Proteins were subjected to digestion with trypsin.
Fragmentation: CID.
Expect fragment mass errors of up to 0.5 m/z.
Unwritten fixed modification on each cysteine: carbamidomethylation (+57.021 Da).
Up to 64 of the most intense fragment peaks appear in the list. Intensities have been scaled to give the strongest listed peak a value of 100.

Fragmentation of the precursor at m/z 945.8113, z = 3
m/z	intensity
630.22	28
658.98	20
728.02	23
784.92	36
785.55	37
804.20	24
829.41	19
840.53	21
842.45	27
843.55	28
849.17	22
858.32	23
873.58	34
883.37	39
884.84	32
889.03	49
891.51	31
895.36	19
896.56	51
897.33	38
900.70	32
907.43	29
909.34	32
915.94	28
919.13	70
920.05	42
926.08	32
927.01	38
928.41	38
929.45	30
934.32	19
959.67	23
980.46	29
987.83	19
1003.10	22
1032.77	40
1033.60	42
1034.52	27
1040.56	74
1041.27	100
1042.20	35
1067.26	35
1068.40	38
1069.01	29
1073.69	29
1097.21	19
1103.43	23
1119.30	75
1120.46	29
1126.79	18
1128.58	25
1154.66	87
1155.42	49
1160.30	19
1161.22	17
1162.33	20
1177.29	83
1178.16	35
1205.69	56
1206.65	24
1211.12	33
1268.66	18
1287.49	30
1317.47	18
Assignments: 630.22 is y5; 842.45 is y7 +PD; 909.34 is y15++; 959.67 is y16++ +T; 1068.40 is y18++ +AF; 1119.30 is y19++ +T; 1154.66 is y20++ +A; 1211.12 is y21++ +L; 889.03 is y23+++ +EN
First choice: AVENLATAFTILHHPEFTPDQPTER with an M+1 precursor, probability 0.80 / AVEN[Deamidated]LATAFTILHHPEFTPDQPTER, probability 0.05